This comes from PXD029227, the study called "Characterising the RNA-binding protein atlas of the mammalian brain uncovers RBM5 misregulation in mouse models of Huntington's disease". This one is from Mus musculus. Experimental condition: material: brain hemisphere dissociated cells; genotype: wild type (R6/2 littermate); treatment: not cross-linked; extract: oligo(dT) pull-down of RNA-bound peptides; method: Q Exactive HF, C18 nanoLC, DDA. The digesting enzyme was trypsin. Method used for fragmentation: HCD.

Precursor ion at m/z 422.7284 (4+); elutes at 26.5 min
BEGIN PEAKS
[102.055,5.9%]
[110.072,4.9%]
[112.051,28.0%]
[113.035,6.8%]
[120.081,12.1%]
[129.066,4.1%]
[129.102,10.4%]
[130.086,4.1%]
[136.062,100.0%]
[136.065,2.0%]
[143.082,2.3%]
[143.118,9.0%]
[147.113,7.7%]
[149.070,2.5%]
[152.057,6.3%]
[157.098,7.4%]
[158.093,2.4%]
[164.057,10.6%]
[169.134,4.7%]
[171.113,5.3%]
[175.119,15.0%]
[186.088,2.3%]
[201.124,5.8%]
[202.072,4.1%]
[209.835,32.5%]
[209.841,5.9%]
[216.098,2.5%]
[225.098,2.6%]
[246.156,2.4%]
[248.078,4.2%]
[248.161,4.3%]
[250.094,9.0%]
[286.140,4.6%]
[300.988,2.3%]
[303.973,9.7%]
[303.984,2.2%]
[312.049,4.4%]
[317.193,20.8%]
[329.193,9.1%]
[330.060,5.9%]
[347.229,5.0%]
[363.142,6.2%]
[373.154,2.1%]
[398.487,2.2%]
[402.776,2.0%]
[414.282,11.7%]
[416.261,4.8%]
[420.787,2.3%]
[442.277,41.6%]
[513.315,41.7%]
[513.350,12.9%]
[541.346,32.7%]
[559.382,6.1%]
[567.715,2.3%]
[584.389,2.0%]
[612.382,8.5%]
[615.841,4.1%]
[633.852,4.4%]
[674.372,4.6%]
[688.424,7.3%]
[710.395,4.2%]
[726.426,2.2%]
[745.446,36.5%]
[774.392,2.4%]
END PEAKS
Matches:
* RTALVANTSNM(ox)PVAAR: almost certain
Molecular formula: C69H122N24O23S; Precursor mass error: +0.6 ppm; Explained intensity: 34%; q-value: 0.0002; Neutral mass: 1686.884 Da; Stretches of unproven order: R1-A3, T8-S9, N10-M11
Fragment assignments:
BEGIN PEAKS
[102.055,5.9%] "?"
[110.072,4.9%] "?"
[112.051,28.0%] "?"
[113.035,6.8%] "?"
[120.081,12.1%] "?"
[129.066,4.1%] "?"
[129.102,10.4%] "?"
[130.086,4.1%] "?"
[136.062,100.0%] "?"
[136.065,2.0%] "?"
[143.082,2.3%] "?"
[143.118,9.0%] "?"
[147.113,7.7%] "?"
[149.070,2.5%] "?"
[152.057,6.3%] "?"
[157.098,7.4%] "?"
[158.093,2.4%] "y1-NH3"
[164.057,10.6%] "?"
[169.134,4.7%] "?"
[171.113,5.3%] "?"
[175.119,15.0%] "y1"
[186.088,2.3%] "?"
[201.124,5.8%] "?"
[202.072,4.1%] "?"
[209.835,32.5%] "?"
[209.841,5.9%] "?"
[216.098,2.5%] "?"
[225.098,2.6%] "?"
[246.156,2.4%] "y2"
[248.078,4.2%] "?"
[248.161,4.3%] "?"
[250.094,9.0%] "?"
[286.140,4.6%] "?"
[300.988,2.3%] "?"
[303.973,9.7%] "?"
[303.984,2.2%] "?"
[312.049,4.4%] "?"
[317.193,20.8%] "y3"
[329.193,9.1%] "b3"
[330.060,5.9%] "?"
[347.229,5.0%] "?"
[363.142,6.2%] "?"
[373.154,2.1%] "?"
[398.487,2.2%] "?"
[402.776,2.0%] "?"
[414.282,11.7%] "a4"
[416.261,4.8%] "y4"
[420.787,2.3%] "?"
[442.277,41.6%] "b4"
[513.315,41.7%] "y5"
[513.350,12.9%] "a5"
[541.346,32.7%] "b5"
[559.382,6.1%] "?"
[567.715,2.3%] "?"
[584.389,2.0%] "a6"
[612.382,8.5%] "b6"
[615.841,4.1%] "?"
[633.852,4.4%] "?"
[674.372,4.6%] "?"
[688.424,7.3%] "?"
[710.395,4.2%] "y7-CH4SO"
[726.426,2.2%] "b7"
[745.446,36.5%] "?"
[774.392,2.4%] "y7"
END PEAKS